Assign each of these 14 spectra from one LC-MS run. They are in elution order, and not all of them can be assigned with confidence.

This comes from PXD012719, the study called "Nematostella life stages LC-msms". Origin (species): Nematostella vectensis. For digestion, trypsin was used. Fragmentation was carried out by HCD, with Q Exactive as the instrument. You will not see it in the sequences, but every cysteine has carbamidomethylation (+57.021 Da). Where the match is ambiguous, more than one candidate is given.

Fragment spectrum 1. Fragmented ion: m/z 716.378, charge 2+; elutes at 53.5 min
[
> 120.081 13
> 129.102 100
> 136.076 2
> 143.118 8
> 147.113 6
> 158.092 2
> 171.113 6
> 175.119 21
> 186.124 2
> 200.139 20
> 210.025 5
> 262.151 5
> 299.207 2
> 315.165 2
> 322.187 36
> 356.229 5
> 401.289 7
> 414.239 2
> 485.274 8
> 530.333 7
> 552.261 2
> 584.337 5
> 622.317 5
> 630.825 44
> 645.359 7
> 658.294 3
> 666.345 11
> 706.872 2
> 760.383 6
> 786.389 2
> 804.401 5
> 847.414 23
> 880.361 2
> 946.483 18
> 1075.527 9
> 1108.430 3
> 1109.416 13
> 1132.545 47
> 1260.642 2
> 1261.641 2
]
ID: not identified

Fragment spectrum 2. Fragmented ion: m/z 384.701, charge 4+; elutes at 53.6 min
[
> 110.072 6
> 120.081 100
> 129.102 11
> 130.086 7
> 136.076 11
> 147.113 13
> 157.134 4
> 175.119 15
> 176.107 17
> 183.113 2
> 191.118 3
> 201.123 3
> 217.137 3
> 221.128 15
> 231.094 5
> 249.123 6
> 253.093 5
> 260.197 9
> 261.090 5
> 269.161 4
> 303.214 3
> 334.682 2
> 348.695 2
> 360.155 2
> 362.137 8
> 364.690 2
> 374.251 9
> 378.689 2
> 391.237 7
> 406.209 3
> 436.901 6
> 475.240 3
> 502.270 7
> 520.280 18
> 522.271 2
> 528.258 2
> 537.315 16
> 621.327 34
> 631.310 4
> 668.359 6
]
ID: unidentified

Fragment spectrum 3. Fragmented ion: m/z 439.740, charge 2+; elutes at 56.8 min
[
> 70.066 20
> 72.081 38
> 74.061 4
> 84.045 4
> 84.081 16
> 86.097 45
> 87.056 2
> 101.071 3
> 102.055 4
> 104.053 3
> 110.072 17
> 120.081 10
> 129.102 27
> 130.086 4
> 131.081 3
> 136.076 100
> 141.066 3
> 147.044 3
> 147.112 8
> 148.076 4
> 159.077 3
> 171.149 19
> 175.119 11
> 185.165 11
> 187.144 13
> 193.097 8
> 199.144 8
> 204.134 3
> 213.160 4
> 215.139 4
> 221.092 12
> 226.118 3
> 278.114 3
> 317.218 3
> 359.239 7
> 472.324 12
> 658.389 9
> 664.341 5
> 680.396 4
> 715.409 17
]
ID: not identified

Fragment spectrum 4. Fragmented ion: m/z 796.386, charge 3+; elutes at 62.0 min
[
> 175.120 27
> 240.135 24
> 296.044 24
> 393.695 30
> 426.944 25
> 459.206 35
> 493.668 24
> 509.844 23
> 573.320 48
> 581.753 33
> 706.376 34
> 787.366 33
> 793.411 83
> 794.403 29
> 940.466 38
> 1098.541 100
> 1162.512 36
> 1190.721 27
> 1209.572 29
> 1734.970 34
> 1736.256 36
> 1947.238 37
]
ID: none found

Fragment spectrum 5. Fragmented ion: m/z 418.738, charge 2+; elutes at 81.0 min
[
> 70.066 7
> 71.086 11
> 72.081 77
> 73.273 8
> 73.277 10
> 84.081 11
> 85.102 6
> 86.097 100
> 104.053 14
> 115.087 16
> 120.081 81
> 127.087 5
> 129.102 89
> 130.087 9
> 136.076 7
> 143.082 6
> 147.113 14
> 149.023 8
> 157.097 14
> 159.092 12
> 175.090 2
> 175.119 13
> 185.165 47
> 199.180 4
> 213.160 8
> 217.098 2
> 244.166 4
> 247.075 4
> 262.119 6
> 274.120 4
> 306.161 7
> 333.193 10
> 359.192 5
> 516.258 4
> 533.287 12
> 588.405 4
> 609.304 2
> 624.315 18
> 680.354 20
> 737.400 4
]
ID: VLGSFWK
How sure: 60%
Fragment matches:
[
> 70.066 7 (none)
> 71.086 11 (none)
> 72.081 77 (imm. V)
> 73.273 8 (none)
> 73.277 10 (none)
> 84.081 11 (imm. K-NH3)
> 85.102 6 (none)
> 86.097 100 (imm. L/I)
> 104.053 14 (none)
> 115.087 16 (none)
> 120.081 81 (imm. F)
> 127.087 5 (none)
> 129.102 89 (y1-H2O)
> 130.087 9 (y1-NH3)
> 136.076 7 (none)
> 143.082 6 (none)
> 147.113 14 (y1)
> 149.023 8 (none)
> 157.097 14 (none)
> 159.092 12 (imm. W)
> 175.090 2 (none)
> 175.119 13 (none)
> 185.165 47 (a2)
> 199.180 4 (none)
> 213.160 8 (b2)
> 217.098 2 (none)
> 244.166 4 (none)
> 247.075 4 (none)
> 262.119 6 (none)
> 274.120 4 (none)
> 306.161 7 (none)
> 333.193 10 (y2)
> 359.192 5 (none)
> 516.258 4 (none)
> 533.287 12 (none)
> 588.405 4 (none)
> 609.304 2 (none)
> 624.315 18 (y5)
> 680.354 20 (none)
> 737.400 4 (y6)
]

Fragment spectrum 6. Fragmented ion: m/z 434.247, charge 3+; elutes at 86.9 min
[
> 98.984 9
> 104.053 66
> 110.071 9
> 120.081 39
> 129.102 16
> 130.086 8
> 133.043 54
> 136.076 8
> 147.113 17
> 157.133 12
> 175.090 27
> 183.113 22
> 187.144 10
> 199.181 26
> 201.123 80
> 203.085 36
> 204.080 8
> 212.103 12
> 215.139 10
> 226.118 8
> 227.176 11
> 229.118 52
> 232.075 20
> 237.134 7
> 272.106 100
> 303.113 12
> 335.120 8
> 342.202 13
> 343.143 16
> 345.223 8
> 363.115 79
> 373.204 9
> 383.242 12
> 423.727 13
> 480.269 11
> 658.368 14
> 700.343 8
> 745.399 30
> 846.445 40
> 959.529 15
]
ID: EVLLCLLDVAR
How sure: 30%
Fragment matches:
[
> 98.984 9 (none)
> 104.053 66 (none)
> 110.071 9 (none)
> 120.081 39 (none)
> 129.102 16 (none)
> 130.086 8 (none)
> 133.043 54 (imm. C(cam))
> 136.076 8 (none)
> 147.113 17 (none)
> 157.133 12 (none)
> 175.090 27 (none)
> 183.113 22 (none)
> 187.144 10 (none)
> 199.181 26 (none)
> 201.123 80 (a2)
> 203.085 36 (none)
> 204.080 8 (none)
> 212.103 12 (none)
> 215.139 10 (none)
> 226.118 8 (none)
> 227.176 11 (none)
> 229.118 52 (b2)
> 232.075 20 (none)
> 237.134 7 (none)
> 272.106 100 (none)
> 303.113 12 (none)
> 335.120 8 (none)
> 342.202 13 (b3)
> 343.143 16 (none)
> 345.223 8 (y3)
> 363.115 79 (none)
> 373.204 9 (none)
> 383.242 12 (none)
> 423.727 13 (y7^2)
> 480.269 11 (y8^2)
> 658.368 14 (none)
> 700.343 8 (none)
> 745.399 30 (none)
> 846.445 40 (y7)
> 959.529 15 (y8)
]

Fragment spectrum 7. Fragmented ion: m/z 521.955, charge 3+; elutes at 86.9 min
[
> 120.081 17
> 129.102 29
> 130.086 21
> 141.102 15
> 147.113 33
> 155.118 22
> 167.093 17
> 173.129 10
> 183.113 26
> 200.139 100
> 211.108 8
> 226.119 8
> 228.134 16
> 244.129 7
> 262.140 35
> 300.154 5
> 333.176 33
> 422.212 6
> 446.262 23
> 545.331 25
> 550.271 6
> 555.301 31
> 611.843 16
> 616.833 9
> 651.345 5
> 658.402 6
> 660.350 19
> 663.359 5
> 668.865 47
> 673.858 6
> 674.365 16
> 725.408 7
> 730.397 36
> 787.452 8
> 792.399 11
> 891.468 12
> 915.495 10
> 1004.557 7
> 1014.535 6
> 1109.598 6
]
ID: no reliable match

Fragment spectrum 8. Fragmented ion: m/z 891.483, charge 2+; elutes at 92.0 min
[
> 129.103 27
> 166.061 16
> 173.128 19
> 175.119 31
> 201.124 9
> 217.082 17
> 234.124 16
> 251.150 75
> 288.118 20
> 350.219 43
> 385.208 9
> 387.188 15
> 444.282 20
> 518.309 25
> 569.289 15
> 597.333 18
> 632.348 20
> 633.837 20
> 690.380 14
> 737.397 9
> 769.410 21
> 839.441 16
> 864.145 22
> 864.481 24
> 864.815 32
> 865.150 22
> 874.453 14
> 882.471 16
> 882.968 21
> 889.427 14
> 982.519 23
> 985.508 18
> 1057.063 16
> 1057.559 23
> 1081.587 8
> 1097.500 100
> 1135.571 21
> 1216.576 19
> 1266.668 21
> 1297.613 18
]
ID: unknown

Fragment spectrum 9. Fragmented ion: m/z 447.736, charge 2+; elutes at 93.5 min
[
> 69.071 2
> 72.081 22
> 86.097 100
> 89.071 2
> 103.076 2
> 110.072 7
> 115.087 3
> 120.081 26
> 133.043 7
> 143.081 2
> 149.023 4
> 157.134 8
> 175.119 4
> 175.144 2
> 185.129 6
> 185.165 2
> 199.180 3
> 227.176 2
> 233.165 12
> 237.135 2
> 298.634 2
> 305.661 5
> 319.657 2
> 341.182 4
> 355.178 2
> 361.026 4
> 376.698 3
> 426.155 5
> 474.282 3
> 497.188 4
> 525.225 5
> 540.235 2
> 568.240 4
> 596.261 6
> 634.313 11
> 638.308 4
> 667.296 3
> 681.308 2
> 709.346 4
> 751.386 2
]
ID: no peptide assigned

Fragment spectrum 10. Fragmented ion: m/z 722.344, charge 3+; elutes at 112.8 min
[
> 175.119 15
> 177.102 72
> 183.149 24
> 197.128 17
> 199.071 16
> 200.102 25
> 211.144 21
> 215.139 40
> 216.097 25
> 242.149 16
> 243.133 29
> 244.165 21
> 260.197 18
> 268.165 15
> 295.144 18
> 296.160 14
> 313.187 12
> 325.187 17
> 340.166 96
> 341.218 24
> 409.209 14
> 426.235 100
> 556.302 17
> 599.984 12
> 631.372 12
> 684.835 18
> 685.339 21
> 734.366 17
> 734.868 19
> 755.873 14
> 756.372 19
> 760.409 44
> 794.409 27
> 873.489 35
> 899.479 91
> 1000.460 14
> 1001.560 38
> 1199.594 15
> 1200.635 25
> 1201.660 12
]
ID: unassigned

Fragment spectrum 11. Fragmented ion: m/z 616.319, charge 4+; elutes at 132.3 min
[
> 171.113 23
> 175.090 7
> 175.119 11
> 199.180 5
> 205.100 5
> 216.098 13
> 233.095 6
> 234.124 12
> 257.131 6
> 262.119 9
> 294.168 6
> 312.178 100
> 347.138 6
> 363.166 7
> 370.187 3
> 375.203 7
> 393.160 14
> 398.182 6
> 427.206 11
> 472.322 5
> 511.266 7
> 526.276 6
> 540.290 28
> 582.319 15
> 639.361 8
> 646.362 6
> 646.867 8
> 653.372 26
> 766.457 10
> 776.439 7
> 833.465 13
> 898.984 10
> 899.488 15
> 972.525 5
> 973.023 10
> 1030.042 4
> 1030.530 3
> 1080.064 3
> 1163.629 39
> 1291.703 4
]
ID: TMAQSKSGFLLLSDNESNVKHR
How sure: 65%
Fragment matches:
[
> 171.113 23 (none)
> 175.090 7 (none)
> 175.119 11 (y1)
> 199.180 5 (none)
> 205.100 5 (a2)
> 216.098 13 (none)
> 233.095 6 (b2)
> 234.124 12 (none)
> 257.131 6 (none)
> 262.119 9 (none)
> 294.168 6 (y2-H2O)
> 312.178 100 (y2)
> 347.138 6 (none)
> 363.166 7 (none)
> 370.187 3 (none)
> 375.203 7 (none)
> 393.160 14 (none)
> 398.182 6 (none)
> 427.206 11 (none)
> 472.322 5 (none)
> 511.266 7 (none)
> 526.276 6 (b10^2)
> 540.290 28 (none)
> 582.319 15 (none)
> 639.361 8 (b12^2)
> 646.362 6 (none)
> 646.867 8 (none)
> 653.372 26 (y5)
> 766.457 10 (none)
> 776.439 7 (none)
> 833.465 13 (none)
> 898.984 10 (none)
> 899.488 15 (none)
> 972.525 5 (y17^2)
> 973.023 10 (y17^2+i)
> 1030.042 4 (none)
> 1030.530 3 (none)
> 1080.064 3 (y19^2)
> 1163.629 39 (none)
> 1291.703 4 (none)
]

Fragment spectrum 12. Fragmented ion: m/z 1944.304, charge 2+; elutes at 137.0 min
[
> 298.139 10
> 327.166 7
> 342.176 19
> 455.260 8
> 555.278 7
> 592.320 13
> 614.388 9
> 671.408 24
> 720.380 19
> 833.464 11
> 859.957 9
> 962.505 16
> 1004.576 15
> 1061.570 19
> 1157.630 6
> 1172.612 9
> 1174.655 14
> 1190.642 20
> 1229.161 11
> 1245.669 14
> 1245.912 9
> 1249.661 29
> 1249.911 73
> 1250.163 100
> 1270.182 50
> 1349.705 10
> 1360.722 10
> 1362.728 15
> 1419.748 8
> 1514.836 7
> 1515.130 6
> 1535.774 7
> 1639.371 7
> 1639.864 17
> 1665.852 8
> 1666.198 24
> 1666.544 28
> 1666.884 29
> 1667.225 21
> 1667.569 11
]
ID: no confident match

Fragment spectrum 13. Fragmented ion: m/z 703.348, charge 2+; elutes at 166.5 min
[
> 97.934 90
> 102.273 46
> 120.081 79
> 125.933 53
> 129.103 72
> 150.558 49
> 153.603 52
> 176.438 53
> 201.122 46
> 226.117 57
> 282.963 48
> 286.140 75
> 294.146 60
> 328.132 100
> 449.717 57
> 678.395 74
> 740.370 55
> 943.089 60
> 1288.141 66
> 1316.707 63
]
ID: unknown

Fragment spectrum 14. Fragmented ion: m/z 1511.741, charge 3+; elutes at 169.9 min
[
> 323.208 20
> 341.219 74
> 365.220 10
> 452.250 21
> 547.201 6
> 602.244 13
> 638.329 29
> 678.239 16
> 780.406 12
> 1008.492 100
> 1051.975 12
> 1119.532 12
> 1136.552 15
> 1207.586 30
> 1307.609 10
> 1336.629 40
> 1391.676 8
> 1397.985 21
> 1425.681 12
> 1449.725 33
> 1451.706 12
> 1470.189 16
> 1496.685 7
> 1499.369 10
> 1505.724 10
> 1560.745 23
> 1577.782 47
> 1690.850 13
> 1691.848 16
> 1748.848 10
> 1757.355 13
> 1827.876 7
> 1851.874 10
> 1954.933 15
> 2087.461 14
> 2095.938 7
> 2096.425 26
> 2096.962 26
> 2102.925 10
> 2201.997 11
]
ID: unidentified